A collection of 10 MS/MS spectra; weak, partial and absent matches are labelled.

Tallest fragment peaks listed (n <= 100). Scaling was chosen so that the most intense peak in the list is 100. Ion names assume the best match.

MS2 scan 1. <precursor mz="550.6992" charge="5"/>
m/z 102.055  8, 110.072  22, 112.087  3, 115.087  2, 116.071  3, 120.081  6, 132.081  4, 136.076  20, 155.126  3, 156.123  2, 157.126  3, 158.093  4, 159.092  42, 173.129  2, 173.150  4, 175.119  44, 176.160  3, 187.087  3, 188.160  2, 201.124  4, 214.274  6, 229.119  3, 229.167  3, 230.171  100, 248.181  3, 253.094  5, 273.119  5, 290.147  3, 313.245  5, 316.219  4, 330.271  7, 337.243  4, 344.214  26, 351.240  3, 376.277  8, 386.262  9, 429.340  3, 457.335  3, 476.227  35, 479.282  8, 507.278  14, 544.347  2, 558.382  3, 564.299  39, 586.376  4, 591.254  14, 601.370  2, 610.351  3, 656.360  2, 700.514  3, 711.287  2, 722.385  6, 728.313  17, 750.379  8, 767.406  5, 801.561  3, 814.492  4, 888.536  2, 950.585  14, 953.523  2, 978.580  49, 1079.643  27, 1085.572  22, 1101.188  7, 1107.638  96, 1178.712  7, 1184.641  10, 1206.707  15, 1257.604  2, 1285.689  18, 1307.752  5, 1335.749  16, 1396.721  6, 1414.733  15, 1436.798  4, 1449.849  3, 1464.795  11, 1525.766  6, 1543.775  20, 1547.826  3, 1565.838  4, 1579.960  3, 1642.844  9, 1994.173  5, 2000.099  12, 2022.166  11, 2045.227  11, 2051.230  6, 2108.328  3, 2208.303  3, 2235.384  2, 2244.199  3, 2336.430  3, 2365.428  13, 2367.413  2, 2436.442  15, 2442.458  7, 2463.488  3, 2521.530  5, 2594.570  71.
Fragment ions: E immonium at 102.055; H immonium at 110.072; R-NH3 immonium at 112.087; Y immonium at 136.076; y1-NH3 at 158.093; W immonium at 159.092; internal TV-CO at 173.129; y1 at 175.119; internal TV at 201.124; internal VE at 229.119; cleaved tag at 230.171; internal HD at 253.094; y2-NH3 at 273.119; y2 at 290.147; a1 at 316.219; b1 at 344.214; internal K(tmt)V-CO at 429.340; internal K(tmt)V at 457.335; y3 at 476.227; a2 at 479.282; b2 at 507.278; internal WK(tmt) at 544.347; internal TVK(tmt) at 558.382; b3 at 564.299; internal K(tmt)VE at 586.376; y4 at 591.254; internal GWK(tmt) at 601.370; internal K(tmt)HD at 610.351; y5-NH3 at 711.287; a4 at 722.385; y5 at 728.313; b4 at 750.379; a5 at 1079.643; y6 at 1085.572; b5 at 1107.638; a6 at 1178.712; y7 at 1184.641; b6 at 1206.707; y8 at 1285.689; a7 at 1307.752; b7 at 1335.749; y9-H2O at 1396.721; y9 at 1414.733; a8 at 1436.798; b8 at 1464.795; y10-H2O at 1525.766; y10 at 1543.775; b9-H2O at 1547.826; b9 at 1565.838; y11 at 1642.844; a11 at 1994.173; y12 at 2000.099; b11 at 2022.166
Rank 1: (tmt)-NYGWK(tmt)VEETVK(tmt)HDWDR (99%)
Molecular formula: C117[13C]12H192N29[15N]3O34; Protein: Thioredoxin reductase 1, cytoplasmic (TXNRD1, Q16881); Protein positions: 235-250; Species: Homo sapiens; Neutral mass: 2748.460 Da; Order not shown by the fragments: none

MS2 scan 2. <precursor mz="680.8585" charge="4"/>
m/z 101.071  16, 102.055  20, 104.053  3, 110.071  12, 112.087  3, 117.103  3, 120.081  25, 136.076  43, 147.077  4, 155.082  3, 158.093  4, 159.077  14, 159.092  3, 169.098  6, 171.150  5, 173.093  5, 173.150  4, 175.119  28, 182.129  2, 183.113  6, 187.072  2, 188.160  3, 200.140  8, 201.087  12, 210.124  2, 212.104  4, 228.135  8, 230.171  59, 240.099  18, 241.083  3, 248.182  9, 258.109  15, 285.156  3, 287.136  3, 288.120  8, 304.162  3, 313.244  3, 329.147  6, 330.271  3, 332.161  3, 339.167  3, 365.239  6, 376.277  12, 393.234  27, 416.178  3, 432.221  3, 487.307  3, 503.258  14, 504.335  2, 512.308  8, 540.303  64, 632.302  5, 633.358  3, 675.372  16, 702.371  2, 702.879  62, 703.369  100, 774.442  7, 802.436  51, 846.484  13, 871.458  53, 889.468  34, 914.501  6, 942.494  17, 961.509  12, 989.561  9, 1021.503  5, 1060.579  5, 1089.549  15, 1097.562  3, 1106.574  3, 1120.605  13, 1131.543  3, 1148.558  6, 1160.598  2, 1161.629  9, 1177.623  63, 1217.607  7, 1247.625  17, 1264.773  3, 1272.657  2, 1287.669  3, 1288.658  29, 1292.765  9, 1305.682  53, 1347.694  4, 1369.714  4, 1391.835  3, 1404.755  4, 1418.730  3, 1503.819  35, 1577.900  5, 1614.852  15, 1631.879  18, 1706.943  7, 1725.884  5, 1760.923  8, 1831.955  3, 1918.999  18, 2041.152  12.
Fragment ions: Q immonium at 101.071; E immonium at 102.055; M immonium at 104.053; R-NH3 immonium at 112.087; F immonium at 120.081; Y immonium at 136.076; y1-NH3 at 158.093; internal SA at 159.077; internal AE-CO at 173.093; y1 at 175.119; internal QV-CO at 200.140; internal AE at 201.087; internal QV at 228.135; cleaved tag at 230.171; internal EQ-H2O at 240.099; internal EQ at 258.109; internal VQG at 285.156; y2-NH3 at 287.136; internal SAE at 288.120; y2 at 304.162; internal AEQ at 329.147; a1 at 365.239; b1 at 393.234; internal SAEQ at 416.178; y3 at 432.221; internal K(tmt)E at 487.307; y4 at 503.258; a2 at 512.308; b2 at 540.303; y5 at 632.302; a3 at 675.372; y10^2+ at 702.879; b3 at 703.369; a4 at 774.442; b4 at 802.436; b5-H2O at 871.458; b5 at 889.468; b6-H2O at 942.494; y6 at 989.561; b7 at 1089.549; y7 at 1120.605; y8-NH3 at 1160.598; y8 at 1177.623; b8 at 1217.607; y9-H2O at 1287.669; y9-NH3 at 1288.658; y9 at 1305.682; y10 at 1404.755; y11 at 1503.819; y12-NH3 at 1614.852; y12 at 1631.879; y13 at 1760.923; y14 at 1831.955; y15 at 1918.999
Rank 1: (tmt)-YFYVSAEQVVQGMK(tmt)EAQER (99%)
Molecular formula: C116[13C]8H192N28[15N]2O36S; Protein: Thioredoxin domain-containing protein 12 (TXNDC12, O95881); Protein positions: 139-157; Species: Homo sapiens; Neutral mass: 2719.405 Da; Order not shown by the fragments: none

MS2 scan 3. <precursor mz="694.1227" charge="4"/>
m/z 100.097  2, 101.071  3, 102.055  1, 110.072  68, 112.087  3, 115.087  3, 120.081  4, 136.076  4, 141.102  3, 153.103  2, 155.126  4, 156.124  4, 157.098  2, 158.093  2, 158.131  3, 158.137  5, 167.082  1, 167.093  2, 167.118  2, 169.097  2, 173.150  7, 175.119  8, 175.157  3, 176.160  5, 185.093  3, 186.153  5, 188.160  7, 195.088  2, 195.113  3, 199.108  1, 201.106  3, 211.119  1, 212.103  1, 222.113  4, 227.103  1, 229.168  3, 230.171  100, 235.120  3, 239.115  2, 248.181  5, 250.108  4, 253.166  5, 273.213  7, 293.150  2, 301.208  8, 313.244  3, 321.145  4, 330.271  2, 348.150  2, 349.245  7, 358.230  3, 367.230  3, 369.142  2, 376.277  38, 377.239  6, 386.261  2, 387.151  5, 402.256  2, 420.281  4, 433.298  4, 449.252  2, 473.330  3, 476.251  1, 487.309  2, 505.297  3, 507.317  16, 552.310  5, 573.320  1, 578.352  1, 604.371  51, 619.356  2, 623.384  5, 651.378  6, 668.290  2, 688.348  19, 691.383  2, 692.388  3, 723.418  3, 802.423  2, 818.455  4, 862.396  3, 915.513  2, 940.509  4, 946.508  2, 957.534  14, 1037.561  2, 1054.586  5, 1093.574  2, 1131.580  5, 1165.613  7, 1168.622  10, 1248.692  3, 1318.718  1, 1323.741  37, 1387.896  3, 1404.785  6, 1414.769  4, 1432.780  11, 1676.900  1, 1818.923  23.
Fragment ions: H immonium at 110.072; R-NH3 immonium at 112.087; internal PS-CO at 157.098; internal PS-H2O at 167.082; internal PP-CO at 167.118; internal PS at 185.093; internal PP at 195.113; internal TH-CO at 211.119; cleaved tag at 230.171; internal HP at 235.120; internal TH at 239.115; a1 at 273.213; b1 at 301.208; y1 at 376.277; internal PSSD at 387.151; b2 at 402.256; internal LTHP at 449.252; internal PPPPS at 476.251; y2 at 507.317; b4 at 573.320; y3 at 604.371; b5 at 688.348; y4-H2O at 723.418; b7-NH3 at 940.509; b7 at 957.534; b8-NH3 at 1037.561; b8 at 1054.586; b10 at 1248.692; a12 at 1404.785; b12-H2O at 1414.769; b12 at 1432.780; b16 at 1818.923
Rank 1: (tmt)-ATGNDLRPPPPSPSSDLTHPMK(tmt) (99%)
Molecular formula: C115[13C]8H199N31[15N]2O37S; Protein: Ubiquitin carboxyl-terminal hydrolase 36 (USP36, Q9P275); Protein positions: 702-723; Species: Homo sapiens; Neutral mass: 2772.462 Da; Order not shown by the fragments: G3-N4, L6-R7, P11-S12, P13-D16, L17-H19

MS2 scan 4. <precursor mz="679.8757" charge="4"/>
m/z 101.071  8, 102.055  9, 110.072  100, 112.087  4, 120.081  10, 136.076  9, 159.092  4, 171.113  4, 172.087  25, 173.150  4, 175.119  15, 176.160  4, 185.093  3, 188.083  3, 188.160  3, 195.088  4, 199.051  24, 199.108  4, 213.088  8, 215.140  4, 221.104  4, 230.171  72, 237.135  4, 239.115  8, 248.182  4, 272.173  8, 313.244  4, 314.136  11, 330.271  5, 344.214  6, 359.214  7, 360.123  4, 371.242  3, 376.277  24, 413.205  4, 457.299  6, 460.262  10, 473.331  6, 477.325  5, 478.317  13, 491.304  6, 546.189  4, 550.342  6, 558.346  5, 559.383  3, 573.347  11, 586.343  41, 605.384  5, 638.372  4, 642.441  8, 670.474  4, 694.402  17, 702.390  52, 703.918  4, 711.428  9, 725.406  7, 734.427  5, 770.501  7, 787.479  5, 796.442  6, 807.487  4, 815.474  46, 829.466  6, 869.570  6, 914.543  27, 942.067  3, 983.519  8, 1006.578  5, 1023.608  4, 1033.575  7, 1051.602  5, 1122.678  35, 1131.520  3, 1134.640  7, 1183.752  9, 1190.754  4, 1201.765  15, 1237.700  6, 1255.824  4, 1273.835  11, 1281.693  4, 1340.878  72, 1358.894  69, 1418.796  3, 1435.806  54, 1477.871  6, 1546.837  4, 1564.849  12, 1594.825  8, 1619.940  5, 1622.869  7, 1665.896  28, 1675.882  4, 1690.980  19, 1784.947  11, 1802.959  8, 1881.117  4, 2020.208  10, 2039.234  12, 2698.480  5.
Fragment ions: Q immonium at 101.071; E immonium at 102.055; H immonium at 110.072; R-NH3 immonium at 112.087; internal VA at 171.113; y1 at 175.119; internal PS at 185.093; internal PT at 199.108; internal TI at 215.140; internal HT-H2O at 221.104; cleaved tag at 230.171; internal VH at 237.135; internal HT at 239.115; y2 at 272.173; internal PTD at 314.136; b1 at 359.214; y3 at 371.242; internal PTDV at 413.205; b2 at 460.262; b3 at 573.347; y6-NH3 at 694.402; b4 at 702.390; y6 at 711.428; a5 at 787.479; y7-NH3 at 807.487; b5 at 815.474; b6 at 914.543; y9-NH3 at 1006.578; y9 at 1023.608; b7 at 1051.602; y10 at 1122.678; b8-H2O at 1134.640; y11 at 1237.700; b9 at 1281.693; y13 at 1435.806; y14-H2O at 1546.837; y14 at 1564.849; b12 at 1594.825; y15 at 1665.896; b13-H2O at 1675.882; y16-H2O at 1784.947; y16 at 1802.959
Rank 1: (tmt)-ETIELVHTEPTDVAQLPSRVPR (99%)
Molecular formula: C116[13C]4H199N32[15N]O38; Protein: Twinfilin-2 (TWF2, Q6IBS0); Protein positions: 210-231; Species: Homo sapiens; Neutral mass: 2715.474 Da; Order not shown by the fragments: P10-T11, A14-L16, P17-R19

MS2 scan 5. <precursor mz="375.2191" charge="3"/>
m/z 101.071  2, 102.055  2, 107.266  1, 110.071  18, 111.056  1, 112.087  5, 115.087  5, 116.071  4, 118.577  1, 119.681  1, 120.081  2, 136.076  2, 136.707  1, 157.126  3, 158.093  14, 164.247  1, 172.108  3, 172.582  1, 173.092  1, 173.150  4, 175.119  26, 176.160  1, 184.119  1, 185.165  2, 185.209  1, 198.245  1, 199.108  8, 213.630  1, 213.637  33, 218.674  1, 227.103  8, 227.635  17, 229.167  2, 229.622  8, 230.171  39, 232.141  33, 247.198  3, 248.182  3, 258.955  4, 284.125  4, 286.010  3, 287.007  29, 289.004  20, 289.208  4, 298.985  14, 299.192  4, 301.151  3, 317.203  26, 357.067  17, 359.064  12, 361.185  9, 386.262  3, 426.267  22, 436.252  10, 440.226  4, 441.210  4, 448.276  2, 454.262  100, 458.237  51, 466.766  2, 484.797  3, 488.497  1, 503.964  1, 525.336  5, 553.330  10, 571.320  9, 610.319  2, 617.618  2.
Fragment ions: E immonium at 102.055; H immonium at 110.071; R-NH3 immonium at 112.087; y1-NH3 at 158.093; y3-NH3^2+ at 172.582; y1 at 175.119; internal PE-CO at 199.108; internal PE at 227.103; b2^2+ at 227.635; y4^2+ at 229.622; cleaved tag at 230.171; y2 at 232.141; internal PEG at 284.125; a1 at 289.208; b1 at 317.203; y3 at 361.185; a2 at 426.267; b2-H2O at 436.252; y4-H2O at 440.226; y4-NH3 at 441.210; b2 at 454.262; y4 at 458.237; a3 at 525.336; b3 at 553.330; y5 at 571.320
Rank 1: (tmt)-SHVLPEGR (99%)
Molecular formula: C46[13C]4H83N14[15N]O14; Protein: Interferon regulatory factor 2-binding protein 1 (IRF2BP1, Q8IU81); Protein positions: 58-65; Species: Homo sapiens; Neutral mass: 1122.635 Da; Order not shown by the fragments: none

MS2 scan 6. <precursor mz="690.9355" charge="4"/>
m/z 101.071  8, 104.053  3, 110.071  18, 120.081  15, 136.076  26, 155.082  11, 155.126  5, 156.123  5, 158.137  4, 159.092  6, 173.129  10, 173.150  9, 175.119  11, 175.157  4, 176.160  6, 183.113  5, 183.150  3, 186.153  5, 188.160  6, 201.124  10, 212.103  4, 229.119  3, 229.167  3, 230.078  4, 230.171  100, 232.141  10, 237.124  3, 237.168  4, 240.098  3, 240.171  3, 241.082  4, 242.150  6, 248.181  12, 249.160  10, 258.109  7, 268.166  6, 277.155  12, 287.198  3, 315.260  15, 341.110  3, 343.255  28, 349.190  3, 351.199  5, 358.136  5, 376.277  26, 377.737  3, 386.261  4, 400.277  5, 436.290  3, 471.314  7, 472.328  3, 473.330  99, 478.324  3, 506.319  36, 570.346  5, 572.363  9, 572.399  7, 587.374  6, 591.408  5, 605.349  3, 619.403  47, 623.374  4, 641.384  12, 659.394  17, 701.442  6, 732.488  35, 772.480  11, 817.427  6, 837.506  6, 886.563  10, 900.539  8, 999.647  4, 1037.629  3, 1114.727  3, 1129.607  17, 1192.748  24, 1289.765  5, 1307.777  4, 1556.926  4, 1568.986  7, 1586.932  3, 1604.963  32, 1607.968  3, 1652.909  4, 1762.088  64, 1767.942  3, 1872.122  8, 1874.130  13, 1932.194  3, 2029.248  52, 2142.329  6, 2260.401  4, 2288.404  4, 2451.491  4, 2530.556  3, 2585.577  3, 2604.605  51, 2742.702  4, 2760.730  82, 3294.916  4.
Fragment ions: F immonium at 120.081; Y immonium at 136.076; internal PG at 155.082; internal NP at 212.103; cleaved tag at 230.171; y2^2+ at 237.168; internal YI-CO at 249.160; internal IPG at 268.166; internal YI at 277.155; a1 at 315.260; b1 at 343.255; y1 at 376.277; y2 at 473.330; a2 at 478.324; b2 at 506.319; y3-NH3 at 570.346; y3 at 587.374; a3 at 591.408; b3 at 619.403; b4 at 732.488; internal PGIPK(tmt)D at 837.506; b6 at 886.563; b7 at 999.647; y6 at 1192.748; y7-H2O at 1289.765; y7 at 1307.777; b10 at 1568.986; y9 at 1762.088; y11 at 1932.194; y12 at 2029.248; y13 at 2142.329; a14 at 2260.401; b14 at 2288.404; precursor at 2760.730
Rank 1: (tmt)-LYIIPGIPK(tmt)DTK(tmt)FNPK(tmt) (99%)
Molecular formula: C121[13C]16H222N24[15N]4O30; Protein: m7GpppN-mRNA hydrolase (DCP2, Q8IU60); Protein positions: 174-189; Species: Homo sapiens; Neutral mass: 2759.713 Da; Order not shown by the fragments: P8-K9, T11-F13

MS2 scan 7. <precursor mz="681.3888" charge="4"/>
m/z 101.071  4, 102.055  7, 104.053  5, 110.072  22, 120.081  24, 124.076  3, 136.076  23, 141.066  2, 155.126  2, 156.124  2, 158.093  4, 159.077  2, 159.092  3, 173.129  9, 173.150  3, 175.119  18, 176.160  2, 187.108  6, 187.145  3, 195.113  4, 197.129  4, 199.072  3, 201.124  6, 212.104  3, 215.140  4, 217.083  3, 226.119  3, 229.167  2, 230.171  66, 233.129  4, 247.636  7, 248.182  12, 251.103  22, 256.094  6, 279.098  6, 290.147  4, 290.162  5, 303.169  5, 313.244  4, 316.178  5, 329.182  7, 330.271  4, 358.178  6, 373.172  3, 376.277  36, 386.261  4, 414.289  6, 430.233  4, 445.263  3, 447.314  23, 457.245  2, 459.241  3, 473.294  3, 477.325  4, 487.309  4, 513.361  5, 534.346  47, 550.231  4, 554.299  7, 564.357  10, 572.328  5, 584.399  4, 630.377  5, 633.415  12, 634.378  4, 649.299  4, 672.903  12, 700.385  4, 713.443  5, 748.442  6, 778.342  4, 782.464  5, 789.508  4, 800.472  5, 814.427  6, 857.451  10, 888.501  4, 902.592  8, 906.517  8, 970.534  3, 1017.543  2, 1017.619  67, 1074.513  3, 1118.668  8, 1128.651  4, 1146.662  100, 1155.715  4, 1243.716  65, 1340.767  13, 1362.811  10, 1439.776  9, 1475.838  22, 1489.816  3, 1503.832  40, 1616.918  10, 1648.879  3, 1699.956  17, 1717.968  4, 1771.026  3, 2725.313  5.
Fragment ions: E immonium at 102.055; M immonium at 104.053; Y immonium at 136.076; internal GT-H2O at 141.066; internal GT at 159.077; internal TV-CO at 173.129; internal VS at 187.108; internal LT-CO at 187.145; internal PP at 195.113; internal LT-H2O at 197.129; internal TD-H2O at 199.072; internal TV at 201.124; internal LT at 215.140; internal TD at 217.083; cleaved tag at 230.171; internal PPY at 358.178; internal VGTD at 373.172; y1 at 376.277; y2 at 447.314; y3 at 534.346; y4 at 633.415; y5 at 748.442; b3 at 789.508; y7-H2O at 888.501; b4 at 902.592; y7 at 906.517; b5 at 1017.619; a6 at 1118.668; b6-H2O at 1128.651; b6 at 1146.662; b7 at 1243.716; b8 at 1340.767; a9 at 1475.838; b9 at 1503.832; b10 at 1616.918; b11-H2O at 1699.956; b11 at 1717.968
Rank 1: (tmt)-MK(tmt)ALDEPPYLTVGTDVSAK(tmt) (99%)
Molecular formula: C114[13C]12H207N24[15N]3O36S; Protein: AT-rich interactive domain-containing protein 4B (ARID4B, Q4LE39); Protein positions: 1-19; Species: Homo sapiens; Neutral mass: 2721.526 Da; Order not shown by the fragments: M1-A3, G13-T14

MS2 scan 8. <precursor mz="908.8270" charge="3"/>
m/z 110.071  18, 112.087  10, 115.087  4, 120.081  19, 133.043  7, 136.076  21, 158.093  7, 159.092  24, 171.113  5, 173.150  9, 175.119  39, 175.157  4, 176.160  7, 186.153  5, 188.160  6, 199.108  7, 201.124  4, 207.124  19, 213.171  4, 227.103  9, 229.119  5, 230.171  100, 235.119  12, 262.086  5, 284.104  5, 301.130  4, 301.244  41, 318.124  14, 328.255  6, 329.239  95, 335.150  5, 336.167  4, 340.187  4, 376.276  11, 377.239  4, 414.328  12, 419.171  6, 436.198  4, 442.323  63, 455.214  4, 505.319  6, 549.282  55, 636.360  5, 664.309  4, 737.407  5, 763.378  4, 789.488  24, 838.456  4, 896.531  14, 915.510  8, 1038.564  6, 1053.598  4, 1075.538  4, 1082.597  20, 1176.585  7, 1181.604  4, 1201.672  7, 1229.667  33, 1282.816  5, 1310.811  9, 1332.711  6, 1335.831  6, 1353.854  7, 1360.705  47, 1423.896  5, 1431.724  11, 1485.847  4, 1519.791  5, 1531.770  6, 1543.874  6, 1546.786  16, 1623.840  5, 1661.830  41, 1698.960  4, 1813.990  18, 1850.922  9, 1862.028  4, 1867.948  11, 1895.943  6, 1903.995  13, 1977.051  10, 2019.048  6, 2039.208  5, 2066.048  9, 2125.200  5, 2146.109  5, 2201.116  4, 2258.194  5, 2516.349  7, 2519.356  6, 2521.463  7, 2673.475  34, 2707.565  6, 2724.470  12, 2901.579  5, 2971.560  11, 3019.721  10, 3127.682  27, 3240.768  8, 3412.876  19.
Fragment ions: R-NH3 immonium at 112.087; F immonium at 120.081; Y immonium at 136.076; y1-NH3 at 158.093; y1 at 175.119; cleaved tag at 230.171; b1 at 377.239; b8 at 1181.604; y15 at 1543.874; precursor at 2724.470
Rank 1: (tmt)-FQIGDYLDIAITPPNRAPPPSGR (60%) / anything else (40%)
Neutral mass: 2723.459 Da

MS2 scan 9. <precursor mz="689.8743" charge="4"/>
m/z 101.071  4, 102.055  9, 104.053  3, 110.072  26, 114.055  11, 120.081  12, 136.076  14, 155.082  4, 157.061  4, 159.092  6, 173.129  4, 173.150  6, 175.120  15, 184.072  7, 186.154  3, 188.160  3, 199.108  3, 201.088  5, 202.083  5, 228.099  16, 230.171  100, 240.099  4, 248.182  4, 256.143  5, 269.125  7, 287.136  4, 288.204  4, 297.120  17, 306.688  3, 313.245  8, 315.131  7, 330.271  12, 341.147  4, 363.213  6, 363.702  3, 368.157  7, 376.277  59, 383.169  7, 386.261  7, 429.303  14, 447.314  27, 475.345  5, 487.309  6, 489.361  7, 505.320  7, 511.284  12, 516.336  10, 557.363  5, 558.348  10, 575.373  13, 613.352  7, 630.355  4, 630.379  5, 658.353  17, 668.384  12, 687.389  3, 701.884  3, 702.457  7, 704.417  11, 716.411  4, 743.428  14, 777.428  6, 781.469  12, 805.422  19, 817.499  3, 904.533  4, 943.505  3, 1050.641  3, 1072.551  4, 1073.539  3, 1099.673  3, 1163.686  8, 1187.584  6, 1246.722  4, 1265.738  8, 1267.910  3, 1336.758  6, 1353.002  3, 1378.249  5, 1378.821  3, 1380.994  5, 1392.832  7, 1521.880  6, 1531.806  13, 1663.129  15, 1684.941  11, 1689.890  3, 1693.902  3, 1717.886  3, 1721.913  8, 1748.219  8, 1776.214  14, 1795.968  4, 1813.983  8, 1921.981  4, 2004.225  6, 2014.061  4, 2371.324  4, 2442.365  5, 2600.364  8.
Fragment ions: Q immonium at 101.071; E immonium at 102.055; M immonium at 104.053; b1 at 114.055; Y immonium at 136.076; b2 at 228.099; cleaved tag at 230.171; a3 at 287.136; b3-H2O at 297.120; b3 at 315.131; b5-H2O^2+ at 363.213; b5-NH3^2+ at 363.702; b4-H2O at 368.157; y1 at 376.277; y2-H2O at 429.303; y2 at 447.314; internal SAK(tmt) at 516.336; y3-H2O at 557.363; y3-NH3 at 558.348; y3 at 575.373; internal NSAK(tmt) at 630.379; y4-NH3 at 687.389; y4 at 704.417; b5 at 743.428; y5 at 817.499; y6 at 904.533; b7 at 943.505; b8 at 1072.551; y8 at 1392.832; y9 at 1521.880; y10 at 1684.941; b11 at 1721.913; y11-H2O at 1795.968; y11 at 1813.983; b13-H2O at 1921.981; y13 at 2014.061; y14 at 2371.324; y15 at 2442.365
Rank 1: (ac)-ANSAK(tmt)AEEYEK(tmt)MSLEQAK(tmt) (99%)
Molecular formula: C111[13C]12H201N26[15N]3O39S; Protein: mRNA cap guanine-N(7) methyltransferase (RNMT, O43148); Protein positions: 2-19; Species: Homo sapiens; Neutral mass: 2755.468 Da; Order not shown by the fragments: A6-E7

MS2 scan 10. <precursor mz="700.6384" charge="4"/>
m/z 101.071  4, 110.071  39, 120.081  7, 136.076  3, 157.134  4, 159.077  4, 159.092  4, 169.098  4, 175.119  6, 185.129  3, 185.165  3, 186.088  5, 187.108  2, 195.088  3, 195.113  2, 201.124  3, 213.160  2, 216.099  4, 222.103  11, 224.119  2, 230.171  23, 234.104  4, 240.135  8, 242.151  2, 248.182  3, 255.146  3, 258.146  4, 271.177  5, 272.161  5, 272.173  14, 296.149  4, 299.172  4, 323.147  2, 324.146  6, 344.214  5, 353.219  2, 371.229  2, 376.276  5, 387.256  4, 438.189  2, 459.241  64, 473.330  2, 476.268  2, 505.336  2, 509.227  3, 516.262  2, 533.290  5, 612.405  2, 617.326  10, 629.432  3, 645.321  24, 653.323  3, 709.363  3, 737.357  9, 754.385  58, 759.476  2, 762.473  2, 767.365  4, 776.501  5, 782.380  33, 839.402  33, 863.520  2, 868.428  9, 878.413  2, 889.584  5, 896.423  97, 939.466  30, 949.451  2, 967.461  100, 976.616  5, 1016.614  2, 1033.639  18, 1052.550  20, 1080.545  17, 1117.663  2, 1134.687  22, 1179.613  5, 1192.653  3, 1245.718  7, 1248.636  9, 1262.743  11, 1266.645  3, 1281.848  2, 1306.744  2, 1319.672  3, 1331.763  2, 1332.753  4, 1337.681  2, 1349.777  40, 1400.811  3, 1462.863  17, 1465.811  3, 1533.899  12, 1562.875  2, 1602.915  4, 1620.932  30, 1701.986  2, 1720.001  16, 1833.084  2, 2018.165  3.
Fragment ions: Q immonium at 101.071; H immonium at 110.071; F immonium at 120.081; internal AI-CO at 157.134; internal SA at 159.077; W immonium at 159.092; internal VS-H2O at 169.098; y1 at 175.119; internal AI at 185.129; internal IV-CO at 185.165; internal GGA at 186.088; internal VS at 187.108; internal HG at 195.088; internal LS at 201.124; internal IV at 213.160; internal SQ at 216.099; cleaved tag at 230.171; internal VSA-H2O at 240.135; internal GAI at 242.151; y2-NH3 at 255.146; internal VSA at 258.146; internal SAL at 272.161; y2 at 272.173; internal WH-CO at 296.149; internal GGAI at 299.172; internal HGGA at 323.147; internal WH at 324.146; b1 at 344.214; internal AIVS at 371.229; internal WHGG at 438.189; b2 at 459.241; internal FK(tmt) at 505.336; y3-NH3 at 612.405; a3 at 617.326; y3 at 629.432; b3 at 645.321; a4 at 754.385; y4-NH3 at 759.476; y4 at 776.501; b4 at 782.380; b5 at 839.402; a6 at 868.428; b6-H2O at 878.413; y5 at 889.584; b6 at 896.423; a7 at 939.466; b7-H2O at 949.451; b7 at 967.461; y6 at 976.616; y7-NH3 at 1016.614; y7 at 1033.639; a8 at 1052.550; b8 at 1080.545; y8-NH3 at 1117.663; y8 at 1134.687; b9 at 1179.613; y9-NH3 at 1245.718; b10-H2O at 1248.636; y9 at 1262.743; b10 at 1266.645; b11-H2O at 1319.672; y10-H2O at 1331.763; y10-NH3 at 1332.753; b11 at 1337.681; y10 at 1349.777; y11 at 1462.863; y12 at 1533.899; y13-H2O at 1602.915; y13 at 1620.932; y14-H2O at 1701.986; y14 at 1720.001; y15 at 1833.084; y18 at 2018.165
Rank 1: (tmt)-NDWHGGAIVSALSQTGSLFK(tmt)PR (99%)
Molecular formula: C120[13C]8H201N33[15N]2O35; Protein: Small ribosomal subunit protein mS29 (DAP3, P51398); Protein positions: 299-320; Species: Homo sapiens; Neutral mass: 2798.524 Da; Order not shown by the fragments: none

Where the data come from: Origin (species): Homo sapiens. Proteins were cut into peptides with trypsin. Mass spectrometer: Q Exactive HF-X. Charge deconvolution was applied to those fragments whose charge was readable.